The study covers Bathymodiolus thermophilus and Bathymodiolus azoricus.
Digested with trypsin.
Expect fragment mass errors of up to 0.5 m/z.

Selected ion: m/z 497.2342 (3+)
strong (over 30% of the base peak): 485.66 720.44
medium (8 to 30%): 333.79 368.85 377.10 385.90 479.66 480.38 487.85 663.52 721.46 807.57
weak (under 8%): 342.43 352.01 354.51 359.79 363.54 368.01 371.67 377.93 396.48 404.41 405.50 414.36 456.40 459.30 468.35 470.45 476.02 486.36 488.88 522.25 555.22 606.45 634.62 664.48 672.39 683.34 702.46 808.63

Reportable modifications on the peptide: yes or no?
Yes. Modification list: oxidation on M2.

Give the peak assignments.
| m/z | ion |
|---|---|
| 606.45 | y(5) |
| 663.52 | y(6) |
| 720.44 | y(7) |
| 807.57 | y(8) |
| 404.41 | y(8)²⁺ |
| 468.35 | y(9)²⁺ |
| 683.34 | b(6) |
| 385.90 | b(7)²⁺ |
| 414.36 | b(8)²⁺ |
| 672.39 | b(13)²⁺ |
| 664.48 | y(6)+i |
| 721.46 | y(7)+i |
| 808.63 | y(8)+i |

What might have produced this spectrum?
GM[Oxidation]HVNQSGGTNLMK
Reliability: 99%

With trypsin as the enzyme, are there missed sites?
Missed cleavages: none.